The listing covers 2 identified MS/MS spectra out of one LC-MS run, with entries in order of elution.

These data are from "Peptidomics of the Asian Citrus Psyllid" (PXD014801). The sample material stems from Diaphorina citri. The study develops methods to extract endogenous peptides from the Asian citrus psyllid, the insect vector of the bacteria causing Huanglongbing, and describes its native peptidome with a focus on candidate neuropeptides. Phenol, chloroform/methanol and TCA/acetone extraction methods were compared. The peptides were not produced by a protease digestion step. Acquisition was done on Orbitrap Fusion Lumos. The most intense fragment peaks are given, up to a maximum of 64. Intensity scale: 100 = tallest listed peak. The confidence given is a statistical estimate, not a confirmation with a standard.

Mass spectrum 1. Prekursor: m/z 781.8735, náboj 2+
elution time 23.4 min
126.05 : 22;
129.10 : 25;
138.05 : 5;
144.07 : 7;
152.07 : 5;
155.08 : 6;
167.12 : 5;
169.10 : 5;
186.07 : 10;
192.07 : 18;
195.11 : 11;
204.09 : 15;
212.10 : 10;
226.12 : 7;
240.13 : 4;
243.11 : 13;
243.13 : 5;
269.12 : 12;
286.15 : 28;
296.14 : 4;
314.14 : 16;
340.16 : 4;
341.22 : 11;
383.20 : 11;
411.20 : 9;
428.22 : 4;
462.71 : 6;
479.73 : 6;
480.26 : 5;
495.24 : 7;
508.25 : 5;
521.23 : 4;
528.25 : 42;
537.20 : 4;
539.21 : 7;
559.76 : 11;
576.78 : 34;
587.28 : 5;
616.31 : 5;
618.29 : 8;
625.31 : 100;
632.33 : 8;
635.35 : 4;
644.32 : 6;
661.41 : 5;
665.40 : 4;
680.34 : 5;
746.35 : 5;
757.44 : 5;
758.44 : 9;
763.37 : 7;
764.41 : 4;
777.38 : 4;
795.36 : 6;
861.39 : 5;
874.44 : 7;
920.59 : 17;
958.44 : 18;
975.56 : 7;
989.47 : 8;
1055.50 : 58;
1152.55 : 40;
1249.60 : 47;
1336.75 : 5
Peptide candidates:
- GAGGAPPPPGGDAGKDEL [90%]
Annotation: 155.08 is PG internal; 167.12 is PP-CO internal; 169.10 is AP internal; 195.11 is PP internal; 212.10 is PGG internal; 226.12 is GAP internal; 243.11 is b4; 243.13 is y2-H2O; 286.15 is a5; 296.14 is b5-H2O; 314.14 is b5; 383.20 is a6; 411.20 is b6; 479.73 is y10(2+); 480.26 is a7; 508.25 is b7; 528.25 is y11(2+); 576.78 is y12(2+); 625.31 is y13(2+); 632.33 is y6; 861.39 is y9; 958.44 is y10; 1055.50 is y11; 1152.55 is y12; 1249.60 is y13

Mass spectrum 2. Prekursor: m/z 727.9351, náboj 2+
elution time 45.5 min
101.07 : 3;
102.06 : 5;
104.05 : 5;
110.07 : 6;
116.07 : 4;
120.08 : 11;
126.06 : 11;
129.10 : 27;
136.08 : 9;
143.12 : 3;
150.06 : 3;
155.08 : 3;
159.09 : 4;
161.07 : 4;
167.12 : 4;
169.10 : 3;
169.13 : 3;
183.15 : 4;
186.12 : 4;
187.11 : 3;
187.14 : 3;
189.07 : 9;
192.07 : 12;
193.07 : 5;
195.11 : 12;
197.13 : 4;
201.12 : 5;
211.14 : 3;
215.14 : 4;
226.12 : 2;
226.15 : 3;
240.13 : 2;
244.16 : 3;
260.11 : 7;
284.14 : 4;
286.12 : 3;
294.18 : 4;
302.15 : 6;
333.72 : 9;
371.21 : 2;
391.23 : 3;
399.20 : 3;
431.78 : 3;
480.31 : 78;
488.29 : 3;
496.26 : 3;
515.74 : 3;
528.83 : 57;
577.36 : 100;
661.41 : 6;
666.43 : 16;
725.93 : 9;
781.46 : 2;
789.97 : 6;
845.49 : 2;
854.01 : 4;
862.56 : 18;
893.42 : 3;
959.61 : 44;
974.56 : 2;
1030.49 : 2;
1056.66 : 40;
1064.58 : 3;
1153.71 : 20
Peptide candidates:
- GMLPPPPVPPALLR [90%]
Annotation: 104.05 is imm. M; 161.07 is a2; 167.12 is PP-CO internal; 169.10 is PA internal; 169.13 is PV-CO internal; 183.15 is LP-CO internal; 189.07 is b2; 195.11 is PP internal; 197.13 is PV internal; 211.14 is LP internal; 284.14 is b3-H2O; 294.18 is PPV internal; 302.15 is b3; 391.23 is PPPV internal; 399.20 is b4; 431.78 is y8(2+); 480.31 is y9(2+); 488.29 is PPPPV internal; 496.26 is b5; 528.83 is y10(2+); 577.36 is y11(2+); 666.43 is y6; 862.56 is y8; 959.61 is y9; 1056.66 is y10; 1153.71 is y11